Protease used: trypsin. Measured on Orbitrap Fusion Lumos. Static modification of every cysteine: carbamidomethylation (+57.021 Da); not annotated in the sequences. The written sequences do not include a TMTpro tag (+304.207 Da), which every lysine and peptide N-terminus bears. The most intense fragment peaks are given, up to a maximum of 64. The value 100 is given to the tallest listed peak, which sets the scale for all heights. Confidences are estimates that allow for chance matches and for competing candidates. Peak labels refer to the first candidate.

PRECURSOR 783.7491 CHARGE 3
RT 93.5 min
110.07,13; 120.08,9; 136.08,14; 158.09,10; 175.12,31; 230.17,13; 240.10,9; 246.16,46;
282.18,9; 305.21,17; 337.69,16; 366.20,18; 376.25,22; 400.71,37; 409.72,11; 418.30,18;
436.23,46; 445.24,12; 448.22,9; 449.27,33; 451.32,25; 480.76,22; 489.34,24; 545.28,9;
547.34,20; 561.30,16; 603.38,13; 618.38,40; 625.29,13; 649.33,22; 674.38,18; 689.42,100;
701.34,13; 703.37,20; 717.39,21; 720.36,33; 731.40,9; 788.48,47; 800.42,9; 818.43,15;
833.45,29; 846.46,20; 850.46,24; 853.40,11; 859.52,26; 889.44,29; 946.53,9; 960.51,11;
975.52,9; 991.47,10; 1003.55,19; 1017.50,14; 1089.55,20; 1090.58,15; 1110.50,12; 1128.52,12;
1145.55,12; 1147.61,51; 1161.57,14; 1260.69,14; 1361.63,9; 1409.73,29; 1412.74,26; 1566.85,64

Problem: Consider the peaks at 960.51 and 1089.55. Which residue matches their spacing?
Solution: The gap equals 129.04 and corresponds to glutamate (E), which has a residue mass of 129.04.

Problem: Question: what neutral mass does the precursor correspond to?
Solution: Mass (neutral) 2348.225 Da, computed as (m/z − 1.00728) × 3.

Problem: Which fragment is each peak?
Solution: 175.12 [y1 +R] | 649.33 [y7] | 720.36 [y8 +A] | 833.45 [y9 +L] | 946.53 [y10 +L] | 1003.55 [y11 +G] | 1090.58 [y12 +S] | 1147.61 [y13 +G] | 1260.69 [y14 +L] | 449.27 [b2 +GS] | 674.38 [b4 +PQ] | 731.40 [b5 +G] | 818.43 [b6 +S] | 960.51 [b8 +AA] | 1089.55 [b9 +E] | 158.09 [y1-NH3] | 800.42 [b6-H2O] | 305.21 [intact tag]

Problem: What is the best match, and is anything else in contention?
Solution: GSPQGSAAELGSGLLASAAASSR - 0.99
Another precursor seems to contribute: LEAAVAQSEQQGEAALSDAR/3 at m/z 783.41, with 246.16 [y2] | 448.22 [y4] | 547.34 [b2] | 561.30 [y5] | 618.38 [b3] | 689.42 [b4] | 703.37 [y7] | 788.48 [b5] | 859.52 [b6] | 889.44 [y9] | 1017.50 [y10] | 1145.55 [y11] | 1361.63 [y13]